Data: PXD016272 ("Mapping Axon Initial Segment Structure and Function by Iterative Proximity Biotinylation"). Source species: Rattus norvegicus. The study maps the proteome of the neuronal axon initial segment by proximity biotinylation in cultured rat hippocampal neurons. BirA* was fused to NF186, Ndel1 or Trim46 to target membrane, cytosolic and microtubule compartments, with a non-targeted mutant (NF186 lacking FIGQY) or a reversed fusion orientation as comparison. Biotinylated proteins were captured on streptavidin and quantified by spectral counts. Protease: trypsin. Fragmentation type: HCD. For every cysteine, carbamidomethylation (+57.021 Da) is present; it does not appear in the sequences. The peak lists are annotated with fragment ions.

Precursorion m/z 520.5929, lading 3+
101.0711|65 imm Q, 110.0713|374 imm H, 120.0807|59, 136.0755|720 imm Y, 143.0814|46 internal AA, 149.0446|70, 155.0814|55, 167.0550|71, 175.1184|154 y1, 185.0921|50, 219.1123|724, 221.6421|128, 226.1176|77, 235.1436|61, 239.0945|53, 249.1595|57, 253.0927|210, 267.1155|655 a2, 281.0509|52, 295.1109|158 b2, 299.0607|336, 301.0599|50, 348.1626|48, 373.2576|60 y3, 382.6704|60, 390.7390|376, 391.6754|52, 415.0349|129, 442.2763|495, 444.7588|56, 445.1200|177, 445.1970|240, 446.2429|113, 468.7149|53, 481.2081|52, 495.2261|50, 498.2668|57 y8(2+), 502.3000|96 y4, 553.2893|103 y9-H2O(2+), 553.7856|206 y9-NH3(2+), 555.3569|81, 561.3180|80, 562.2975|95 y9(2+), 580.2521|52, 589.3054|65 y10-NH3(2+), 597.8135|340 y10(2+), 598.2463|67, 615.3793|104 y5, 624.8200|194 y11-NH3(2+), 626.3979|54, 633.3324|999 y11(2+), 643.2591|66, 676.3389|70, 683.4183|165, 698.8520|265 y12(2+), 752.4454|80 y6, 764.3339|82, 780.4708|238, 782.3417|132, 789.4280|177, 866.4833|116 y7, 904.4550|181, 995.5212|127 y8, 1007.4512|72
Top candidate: YMAAQENHLEVVR, 0.99
PTMs: none | Formula: C67H106N20O21S | Theoretical neutral mass: 1558.7562 Da | Explained intensity: 48% | Bond coverage: 11 of 12 | Residues the ladder does not order: none